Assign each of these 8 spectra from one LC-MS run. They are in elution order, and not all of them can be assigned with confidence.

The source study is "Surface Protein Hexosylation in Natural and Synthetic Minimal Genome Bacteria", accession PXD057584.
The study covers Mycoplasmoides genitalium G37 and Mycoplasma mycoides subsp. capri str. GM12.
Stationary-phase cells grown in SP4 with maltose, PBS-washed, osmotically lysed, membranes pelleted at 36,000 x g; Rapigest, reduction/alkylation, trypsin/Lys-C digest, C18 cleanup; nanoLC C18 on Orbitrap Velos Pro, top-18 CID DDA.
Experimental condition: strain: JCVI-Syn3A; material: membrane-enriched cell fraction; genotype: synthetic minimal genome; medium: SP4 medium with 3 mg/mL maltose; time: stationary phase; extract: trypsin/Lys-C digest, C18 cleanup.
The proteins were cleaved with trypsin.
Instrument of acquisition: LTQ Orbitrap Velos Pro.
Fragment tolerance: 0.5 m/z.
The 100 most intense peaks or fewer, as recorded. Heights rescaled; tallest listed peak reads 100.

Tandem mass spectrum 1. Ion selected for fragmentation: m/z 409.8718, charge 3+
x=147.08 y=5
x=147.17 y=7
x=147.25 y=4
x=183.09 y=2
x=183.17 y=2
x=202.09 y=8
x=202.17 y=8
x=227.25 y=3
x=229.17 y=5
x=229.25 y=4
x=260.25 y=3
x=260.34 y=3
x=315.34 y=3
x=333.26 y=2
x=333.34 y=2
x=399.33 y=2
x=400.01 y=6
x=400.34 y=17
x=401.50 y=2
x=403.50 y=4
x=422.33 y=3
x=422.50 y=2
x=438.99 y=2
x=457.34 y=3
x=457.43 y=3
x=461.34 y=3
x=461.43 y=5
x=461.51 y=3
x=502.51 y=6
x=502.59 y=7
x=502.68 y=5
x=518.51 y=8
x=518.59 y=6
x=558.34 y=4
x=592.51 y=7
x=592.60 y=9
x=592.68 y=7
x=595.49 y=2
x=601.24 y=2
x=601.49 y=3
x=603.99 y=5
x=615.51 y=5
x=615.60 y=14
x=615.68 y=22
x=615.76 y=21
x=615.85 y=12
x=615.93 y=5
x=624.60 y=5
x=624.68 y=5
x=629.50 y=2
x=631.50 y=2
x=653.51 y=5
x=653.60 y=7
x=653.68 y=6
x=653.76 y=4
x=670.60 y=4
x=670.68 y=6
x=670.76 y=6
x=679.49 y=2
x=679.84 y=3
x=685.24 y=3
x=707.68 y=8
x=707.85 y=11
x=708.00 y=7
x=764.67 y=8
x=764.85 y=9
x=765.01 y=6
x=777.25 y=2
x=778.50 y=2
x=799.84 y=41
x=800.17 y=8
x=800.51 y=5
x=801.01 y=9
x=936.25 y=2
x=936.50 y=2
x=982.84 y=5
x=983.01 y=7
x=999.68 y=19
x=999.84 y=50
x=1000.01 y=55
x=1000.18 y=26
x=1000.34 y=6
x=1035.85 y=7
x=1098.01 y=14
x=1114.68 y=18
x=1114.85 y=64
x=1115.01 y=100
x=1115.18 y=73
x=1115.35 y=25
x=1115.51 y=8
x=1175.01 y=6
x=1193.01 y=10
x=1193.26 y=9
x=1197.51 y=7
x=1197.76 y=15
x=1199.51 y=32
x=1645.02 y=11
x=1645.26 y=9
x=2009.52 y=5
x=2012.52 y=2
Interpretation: LDNNFSDFKK 30%; else something else 70%
Neutral mass: 1226.594 Da
Assigned peaks: 147.25 = y1+, 229.25 = b2+, 422.50 = y3+, 457.43 = b4+, 624.60 = y5+, 999.84 = y8+, 1115.01 = y9+

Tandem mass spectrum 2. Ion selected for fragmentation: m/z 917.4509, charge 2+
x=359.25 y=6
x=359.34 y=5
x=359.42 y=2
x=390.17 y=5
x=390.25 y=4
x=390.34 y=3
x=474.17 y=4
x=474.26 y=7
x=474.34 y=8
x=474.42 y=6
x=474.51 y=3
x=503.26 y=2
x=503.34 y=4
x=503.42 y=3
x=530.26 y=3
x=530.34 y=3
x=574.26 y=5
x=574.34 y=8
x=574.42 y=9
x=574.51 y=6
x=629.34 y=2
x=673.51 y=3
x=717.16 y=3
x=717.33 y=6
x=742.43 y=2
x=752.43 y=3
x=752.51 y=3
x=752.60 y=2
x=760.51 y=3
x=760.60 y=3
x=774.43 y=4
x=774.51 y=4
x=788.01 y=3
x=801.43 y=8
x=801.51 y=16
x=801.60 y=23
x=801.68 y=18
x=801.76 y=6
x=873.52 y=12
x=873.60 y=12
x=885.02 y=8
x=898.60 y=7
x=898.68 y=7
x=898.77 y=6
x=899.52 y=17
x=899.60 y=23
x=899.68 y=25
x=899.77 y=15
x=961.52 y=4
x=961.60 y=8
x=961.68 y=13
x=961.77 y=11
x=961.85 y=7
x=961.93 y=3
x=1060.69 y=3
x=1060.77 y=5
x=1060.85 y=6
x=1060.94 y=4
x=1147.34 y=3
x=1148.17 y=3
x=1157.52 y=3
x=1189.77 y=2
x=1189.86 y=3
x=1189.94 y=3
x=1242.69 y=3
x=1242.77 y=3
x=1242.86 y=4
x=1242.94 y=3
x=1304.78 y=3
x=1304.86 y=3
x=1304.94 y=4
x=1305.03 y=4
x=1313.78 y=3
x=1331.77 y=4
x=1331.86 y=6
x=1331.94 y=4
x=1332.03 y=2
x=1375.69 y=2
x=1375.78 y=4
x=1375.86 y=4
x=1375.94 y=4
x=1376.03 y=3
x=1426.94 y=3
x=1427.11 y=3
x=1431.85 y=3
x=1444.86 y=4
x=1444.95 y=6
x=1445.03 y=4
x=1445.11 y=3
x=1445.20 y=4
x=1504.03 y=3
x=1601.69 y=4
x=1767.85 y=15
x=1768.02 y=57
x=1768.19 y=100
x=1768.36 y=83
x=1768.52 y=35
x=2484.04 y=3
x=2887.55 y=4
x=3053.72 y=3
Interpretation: [+57.0215]-TTAQADEVSNSVALTNR 40%; else something else 60%
Neutral mass: 1832.887 Da
Assigned peaks: 390.17 = y3+, 503.34 = y4+, 530.34 = b5+, 574.42 = y5+, 673.51 = y6+, 742.43 = y7-H2O+, 752.43 = y14++, 760.51 = y7+, 774.43 = b7+, 788.01 = y15++, 873.52 = b8+, 961.68 = y9+, 1060.85 = y10+, 1189.86 = y11+, 1242.86 = b12-H2O+, 1304.94 = y12+, 1313.78 = b13-H2O+, 1331.86 = b13+, 1375.78 = y13+, 1426.94 = b14-H2O+, 1444.95 = b14+, 1504.03 = y14+

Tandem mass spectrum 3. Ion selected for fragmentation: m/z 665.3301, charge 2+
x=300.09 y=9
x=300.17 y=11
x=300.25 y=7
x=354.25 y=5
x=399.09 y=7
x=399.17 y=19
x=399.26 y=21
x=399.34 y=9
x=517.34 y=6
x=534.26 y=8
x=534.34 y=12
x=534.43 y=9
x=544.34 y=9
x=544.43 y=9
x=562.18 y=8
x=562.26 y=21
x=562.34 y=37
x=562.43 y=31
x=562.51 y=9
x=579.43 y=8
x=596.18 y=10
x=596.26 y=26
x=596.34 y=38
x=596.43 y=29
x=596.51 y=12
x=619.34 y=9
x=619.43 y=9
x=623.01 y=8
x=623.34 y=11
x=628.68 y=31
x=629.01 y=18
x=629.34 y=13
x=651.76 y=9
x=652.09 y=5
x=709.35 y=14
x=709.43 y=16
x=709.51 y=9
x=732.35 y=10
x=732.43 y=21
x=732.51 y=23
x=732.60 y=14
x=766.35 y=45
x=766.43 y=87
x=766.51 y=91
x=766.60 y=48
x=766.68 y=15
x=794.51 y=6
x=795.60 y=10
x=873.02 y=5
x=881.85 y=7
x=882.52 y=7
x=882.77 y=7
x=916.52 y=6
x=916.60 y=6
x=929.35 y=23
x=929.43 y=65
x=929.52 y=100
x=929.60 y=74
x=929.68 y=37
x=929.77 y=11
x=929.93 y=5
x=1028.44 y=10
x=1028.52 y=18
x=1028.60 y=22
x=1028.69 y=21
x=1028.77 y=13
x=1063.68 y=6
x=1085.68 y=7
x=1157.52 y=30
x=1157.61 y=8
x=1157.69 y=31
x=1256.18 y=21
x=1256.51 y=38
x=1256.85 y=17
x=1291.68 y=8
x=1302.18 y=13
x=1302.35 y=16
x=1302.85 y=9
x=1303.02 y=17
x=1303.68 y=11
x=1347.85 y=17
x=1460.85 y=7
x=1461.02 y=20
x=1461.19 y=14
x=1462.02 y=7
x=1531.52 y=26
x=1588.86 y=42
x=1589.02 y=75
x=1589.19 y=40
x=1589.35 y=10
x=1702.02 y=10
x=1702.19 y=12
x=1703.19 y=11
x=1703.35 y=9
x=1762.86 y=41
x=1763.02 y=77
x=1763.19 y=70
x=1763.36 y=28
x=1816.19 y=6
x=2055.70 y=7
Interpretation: GIEVYGINDGYK as its M+2 isotope 65%; else something else 35%
Neutral mass: 1328.646 Da (M+2 peak)
Assigned peaks: 300.17 = b3+, 399.26 = b4+, 534.34 = a5+, 544.34 = b5-H2O+, 562.34 = b5+, 579.43 = y10++ or y5-NH3+, 596.34 = y5+, 619.34 = b6+, 709.43 = y6+, 732.51 = b7+, 766.51 = y7+, 929.52 = y8+, 1028.60 = y9+, 1157.69 = y10+

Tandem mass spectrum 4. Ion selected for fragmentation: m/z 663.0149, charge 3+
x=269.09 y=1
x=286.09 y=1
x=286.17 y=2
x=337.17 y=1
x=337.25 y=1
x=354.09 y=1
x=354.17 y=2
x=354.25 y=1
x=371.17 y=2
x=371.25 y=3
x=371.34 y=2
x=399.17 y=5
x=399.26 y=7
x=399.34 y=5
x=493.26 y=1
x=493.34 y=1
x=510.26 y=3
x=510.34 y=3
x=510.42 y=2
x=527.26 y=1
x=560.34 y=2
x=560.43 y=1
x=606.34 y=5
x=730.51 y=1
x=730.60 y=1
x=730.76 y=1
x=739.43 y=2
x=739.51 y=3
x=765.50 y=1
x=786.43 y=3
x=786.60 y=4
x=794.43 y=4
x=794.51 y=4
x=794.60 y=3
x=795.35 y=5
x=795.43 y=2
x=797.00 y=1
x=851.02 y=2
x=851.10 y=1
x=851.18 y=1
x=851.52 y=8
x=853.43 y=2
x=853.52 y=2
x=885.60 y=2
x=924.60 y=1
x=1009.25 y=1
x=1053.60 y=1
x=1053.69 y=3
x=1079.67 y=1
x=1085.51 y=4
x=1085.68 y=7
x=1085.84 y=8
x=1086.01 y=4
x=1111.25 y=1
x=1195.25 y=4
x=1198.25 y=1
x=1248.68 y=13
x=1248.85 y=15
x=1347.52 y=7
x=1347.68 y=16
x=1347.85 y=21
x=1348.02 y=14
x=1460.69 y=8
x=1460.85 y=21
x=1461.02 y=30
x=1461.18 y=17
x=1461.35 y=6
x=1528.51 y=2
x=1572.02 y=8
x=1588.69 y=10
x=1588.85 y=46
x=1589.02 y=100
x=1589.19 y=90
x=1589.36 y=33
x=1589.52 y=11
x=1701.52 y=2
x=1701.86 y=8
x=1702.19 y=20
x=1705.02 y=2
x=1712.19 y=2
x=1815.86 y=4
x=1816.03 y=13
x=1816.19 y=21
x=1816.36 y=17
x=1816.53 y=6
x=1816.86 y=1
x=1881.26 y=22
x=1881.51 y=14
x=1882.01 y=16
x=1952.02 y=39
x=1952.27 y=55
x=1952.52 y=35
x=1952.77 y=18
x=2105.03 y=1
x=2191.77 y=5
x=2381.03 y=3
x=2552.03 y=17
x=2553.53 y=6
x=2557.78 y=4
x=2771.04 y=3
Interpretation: GNNIQIVYGGEQ[+0.9840]EAIKPR 55%; else something else 45%
Neutral mass: 1986.023 Da
Assigned peaks: 371.34 = a4+, 399.26 = b4+, 510.34 = b5-NH3+, 606.34 = y16+++, 739.51 = b7+, 794.51 = b15++, 795.35 = y14++, 851.52 = y15++, 885.60 = b8-NH3+, 1085.84 = y10+, 1248.85 = y11+, 1347.85 = y12+, 1461.02 = y13+, 1572.02 = y14-NH3+, 1589.02 = y14+, 1702.19 = y15+, 1816.19 = y16+

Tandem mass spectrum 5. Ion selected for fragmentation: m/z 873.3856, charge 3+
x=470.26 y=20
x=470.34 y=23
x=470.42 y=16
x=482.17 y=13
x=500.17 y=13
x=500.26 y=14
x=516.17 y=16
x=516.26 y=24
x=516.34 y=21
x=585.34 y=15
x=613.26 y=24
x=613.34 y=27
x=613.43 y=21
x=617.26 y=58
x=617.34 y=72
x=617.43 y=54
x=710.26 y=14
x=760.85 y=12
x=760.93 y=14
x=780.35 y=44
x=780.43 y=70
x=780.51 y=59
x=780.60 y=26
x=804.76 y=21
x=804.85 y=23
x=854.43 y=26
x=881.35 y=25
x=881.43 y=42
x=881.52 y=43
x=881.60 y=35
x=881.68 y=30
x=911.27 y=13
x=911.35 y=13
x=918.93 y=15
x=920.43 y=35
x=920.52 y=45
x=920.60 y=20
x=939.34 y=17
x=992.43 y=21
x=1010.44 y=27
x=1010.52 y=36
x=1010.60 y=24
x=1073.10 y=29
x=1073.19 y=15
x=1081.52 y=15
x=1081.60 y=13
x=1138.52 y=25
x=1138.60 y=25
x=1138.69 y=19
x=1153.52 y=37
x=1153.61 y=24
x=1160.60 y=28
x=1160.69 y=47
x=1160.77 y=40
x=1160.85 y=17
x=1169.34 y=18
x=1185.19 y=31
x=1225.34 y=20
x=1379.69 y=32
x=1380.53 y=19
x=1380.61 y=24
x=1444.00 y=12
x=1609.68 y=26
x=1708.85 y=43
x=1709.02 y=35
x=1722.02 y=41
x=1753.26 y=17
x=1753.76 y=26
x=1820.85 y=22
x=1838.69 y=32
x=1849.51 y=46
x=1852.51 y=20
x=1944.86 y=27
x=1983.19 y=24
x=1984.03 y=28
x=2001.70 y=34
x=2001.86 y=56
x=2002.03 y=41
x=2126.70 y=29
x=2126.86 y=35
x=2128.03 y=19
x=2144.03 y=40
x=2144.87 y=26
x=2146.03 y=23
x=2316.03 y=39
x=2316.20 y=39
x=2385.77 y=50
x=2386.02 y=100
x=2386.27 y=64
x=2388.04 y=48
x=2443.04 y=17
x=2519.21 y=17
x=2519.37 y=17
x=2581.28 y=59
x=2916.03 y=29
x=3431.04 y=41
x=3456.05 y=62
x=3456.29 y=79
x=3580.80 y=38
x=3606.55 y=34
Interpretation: VDVC[+57.0215]SNC[+57.0215]HPFYTGAQ[+0.9840]TYTNVAGR 99%
Modifications: carbamidomethylation on C4, carbamidomethylation on C7 and deamidation on Q15 | Precursor mass error: +0.9 ppm | Explained intensity: 20% | Neutral mass: 2617.135 Da | Residues the ladder does not order: D2-C4, S5-Y11, N19-V20, A21-R23
Assigned peaks: 516.26 = y5+, 617.34 = y6+, 780.43 = y7+, 804.85 = b14++, 881.52 = y8+, 911.27 = b16-H2O++ or b16-NH3++, 992.43 = y9-H2O+ or b17-H2O++, 1010.52 = y9+, 1073.10 = y19++, 1081.52 = y10+, 1138.52 = y11+, 1185.19 = b21-H2O++, 1379.69 = b11+, 1380.53 = b11+ isotope, 1820.85 = b16-H2O+, 1838.69 = b16+, 2001.86 = b17+, 2316.20 = b20+, 2519.21 = y22+

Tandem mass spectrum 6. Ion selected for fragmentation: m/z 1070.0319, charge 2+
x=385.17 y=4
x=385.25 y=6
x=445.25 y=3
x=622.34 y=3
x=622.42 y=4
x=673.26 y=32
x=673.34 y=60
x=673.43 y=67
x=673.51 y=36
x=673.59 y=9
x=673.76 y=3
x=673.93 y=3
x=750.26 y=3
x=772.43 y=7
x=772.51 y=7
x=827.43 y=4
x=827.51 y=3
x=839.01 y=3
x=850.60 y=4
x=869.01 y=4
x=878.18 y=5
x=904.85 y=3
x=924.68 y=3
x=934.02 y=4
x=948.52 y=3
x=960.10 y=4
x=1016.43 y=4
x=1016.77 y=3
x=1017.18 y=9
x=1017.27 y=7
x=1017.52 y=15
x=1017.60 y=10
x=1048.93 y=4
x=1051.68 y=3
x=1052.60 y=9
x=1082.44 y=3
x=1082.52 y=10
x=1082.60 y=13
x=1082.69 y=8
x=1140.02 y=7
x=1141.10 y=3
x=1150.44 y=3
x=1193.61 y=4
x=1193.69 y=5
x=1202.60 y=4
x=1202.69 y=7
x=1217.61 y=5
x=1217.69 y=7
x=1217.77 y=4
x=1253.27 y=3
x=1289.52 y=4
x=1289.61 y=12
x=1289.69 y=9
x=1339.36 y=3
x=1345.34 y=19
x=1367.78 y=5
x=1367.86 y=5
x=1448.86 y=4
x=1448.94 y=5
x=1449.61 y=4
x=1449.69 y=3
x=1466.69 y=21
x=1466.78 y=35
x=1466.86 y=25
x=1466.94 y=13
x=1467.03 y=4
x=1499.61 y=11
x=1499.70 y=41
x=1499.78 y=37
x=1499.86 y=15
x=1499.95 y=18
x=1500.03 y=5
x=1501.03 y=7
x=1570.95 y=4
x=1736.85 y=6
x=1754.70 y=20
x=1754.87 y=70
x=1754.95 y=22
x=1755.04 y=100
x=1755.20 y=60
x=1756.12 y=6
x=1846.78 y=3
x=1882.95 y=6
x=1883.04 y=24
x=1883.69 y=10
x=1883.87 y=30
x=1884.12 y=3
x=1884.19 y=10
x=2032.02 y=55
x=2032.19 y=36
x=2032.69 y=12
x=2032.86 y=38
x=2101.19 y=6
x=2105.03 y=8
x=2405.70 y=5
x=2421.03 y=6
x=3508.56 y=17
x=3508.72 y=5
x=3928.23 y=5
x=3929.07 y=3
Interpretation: [+57.0215]-VVEPSAPLSWDEVPMNGVR 75%; else something else 25%
Neutral mass: 2138.049 Da
Assigned peaks: 385.25 = b3+, 445.25 = y4+, 622.42 = b6-H2O+, 673.43 = y6+, 772.43 = y7+, 850.60 = b8+, 869.01 = y16-H2O++, 878.18 = y16++, 1016.43 = y9+, 1202.69 = y10+, 1289.61 = y11+, 1367.78 = b12+, 1448.94 = b13-H2O+, 1466.78 = b13+, 1499.70 = y13+, 1570.95 = y14+, 1736.85 = y16-H2O+, 1755.04 = y16+, 1883.69 = y17+

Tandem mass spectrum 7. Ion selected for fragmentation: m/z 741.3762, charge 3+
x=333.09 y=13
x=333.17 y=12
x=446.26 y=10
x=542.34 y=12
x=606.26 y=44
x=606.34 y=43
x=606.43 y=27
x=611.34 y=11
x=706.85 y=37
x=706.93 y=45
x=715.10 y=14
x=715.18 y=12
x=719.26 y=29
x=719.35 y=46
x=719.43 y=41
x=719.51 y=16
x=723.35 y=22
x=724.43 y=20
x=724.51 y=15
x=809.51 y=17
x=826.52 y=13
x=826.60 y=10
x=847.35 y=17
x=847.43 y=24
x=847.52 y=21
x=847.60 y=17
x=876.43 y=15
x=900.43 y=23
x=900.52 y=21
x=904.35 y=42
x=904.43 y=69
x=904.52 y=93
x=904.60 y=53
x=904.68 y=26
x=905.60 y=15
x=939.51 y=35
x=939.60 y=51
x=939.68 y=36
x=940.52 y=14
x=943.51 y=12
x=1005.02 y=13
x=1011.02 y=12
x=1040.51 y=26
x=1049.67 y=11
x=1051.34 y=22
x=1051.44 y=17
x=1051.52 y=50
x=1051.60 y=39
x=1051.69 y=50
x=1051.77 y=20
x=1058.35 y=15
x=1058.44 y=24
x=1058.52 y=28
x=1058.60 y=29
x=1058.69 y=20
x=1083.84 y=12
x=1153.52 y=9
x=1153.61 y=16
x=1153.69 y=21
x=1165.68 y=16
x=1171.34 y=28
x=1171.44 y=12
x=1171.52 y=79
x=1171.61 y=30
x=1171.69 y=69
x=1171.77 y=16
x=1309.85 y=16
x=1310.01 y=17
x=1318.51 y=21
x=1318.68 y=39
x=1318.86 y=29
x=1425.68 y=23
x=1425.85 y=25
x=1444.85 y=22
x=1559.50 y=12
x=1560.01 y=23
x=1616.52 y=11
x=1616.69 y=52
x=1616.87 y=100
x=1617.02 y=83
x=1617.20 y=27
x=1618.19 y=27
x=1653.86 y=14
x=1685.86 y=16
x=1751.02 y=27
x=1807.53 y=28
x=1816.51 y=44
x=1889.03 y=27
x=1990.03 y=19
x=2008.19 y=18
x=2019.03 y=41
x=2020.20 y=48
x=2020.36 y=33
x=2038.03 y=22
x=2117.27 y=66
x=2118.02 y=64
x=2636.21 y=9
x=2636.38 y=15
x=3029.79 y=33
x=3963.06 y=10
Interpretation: IASSIGDQQSALFGQLC[+57.0215]LE[+57.0215]K 70%; else something else 30%
Neutral mass: 2221.107 Da
Assigned peaks: 333.09 = y2+, 446.26 = y3+, 606.26 = y4+, 719.35 = y5+, 847.43 = y6+, 900.43 = b9+, 904.52 = y7+, 1040.51 = b11-H2O+, 1051.69 = y8+, 1058.60 = b11+, 1153.69 = b12-H2O+, 1171.52 = b12+, 1318.68 = b13+, 1616.87 = b16+, 1751.02 = y15+, 2038.03 = y18+

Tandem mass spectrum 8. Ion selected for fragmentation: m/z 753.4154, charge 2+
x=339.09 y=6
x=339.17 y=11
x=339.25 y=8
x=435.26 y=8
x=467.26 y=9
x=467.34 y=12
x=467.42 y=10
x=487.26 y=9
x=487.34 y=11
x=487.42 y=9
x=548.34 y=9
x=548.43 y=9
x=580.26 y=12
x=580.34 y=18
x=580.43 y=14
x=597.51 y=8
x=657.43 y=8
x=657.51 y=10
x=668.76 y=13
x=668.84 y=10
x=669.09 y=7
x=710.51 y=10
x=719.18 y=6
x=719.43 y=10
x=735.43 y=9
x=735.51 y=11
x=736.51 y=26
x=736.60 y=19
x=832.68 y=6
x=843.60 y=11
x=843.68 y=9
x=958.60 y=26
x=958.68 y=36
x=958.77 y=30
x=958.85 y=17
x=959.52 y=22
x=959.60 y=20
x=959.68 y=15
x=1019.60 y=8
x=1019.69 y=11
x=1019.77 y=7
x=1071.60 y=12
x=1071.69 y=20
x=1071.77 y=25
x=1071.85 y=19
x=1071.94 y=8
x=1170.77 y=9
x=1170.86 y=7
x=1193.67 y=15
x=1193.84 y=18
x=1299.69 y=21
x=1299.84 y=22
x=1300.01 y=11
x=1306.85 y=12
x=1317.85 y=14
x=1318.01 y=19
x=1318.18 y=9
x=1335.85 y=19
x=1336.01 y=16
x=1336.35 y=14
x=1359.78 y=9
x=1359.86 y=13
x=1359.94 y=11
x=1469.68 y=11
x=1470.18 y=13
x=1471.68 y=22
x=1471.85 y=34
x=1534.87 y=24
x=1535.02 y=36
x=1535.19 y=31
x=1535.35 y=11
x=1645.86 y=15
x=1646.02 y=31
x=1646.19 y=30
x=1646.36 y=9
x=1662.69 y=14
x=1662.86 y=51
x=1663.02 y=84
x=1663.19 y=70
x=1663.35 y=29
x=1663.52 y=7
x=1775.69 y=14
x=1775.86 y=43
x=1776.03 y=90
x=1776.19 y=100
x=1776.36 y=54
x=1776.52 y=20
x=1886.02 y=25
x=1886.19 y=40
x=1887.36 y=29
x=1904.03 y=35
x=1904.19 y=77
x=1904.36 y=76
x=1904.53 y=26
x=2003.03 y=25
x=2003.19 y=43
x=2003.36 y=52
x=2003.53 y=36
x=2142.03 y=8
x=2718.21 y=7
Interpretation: STFVLDN[+0.9840]QLNLLK 40%; else STFVLDNQ[+0.9840]LNLLK 10%; else something else 50%
Positional isomers that this scan does not fully resolve.
Neutral mass: 1504.816 Da
Assigned peaks for the first candidate: 435.26 = b4+, 487.34 = y4+, 548.43 = b5+, 843.60 = y7+, 958.68 = y8+, 1019.69 = b9+, 1071.77 = y9+, 1170.77 = y10+, 1299.69 = y11-H2O+, 1317.85 = y11+, 1359.86 = b12+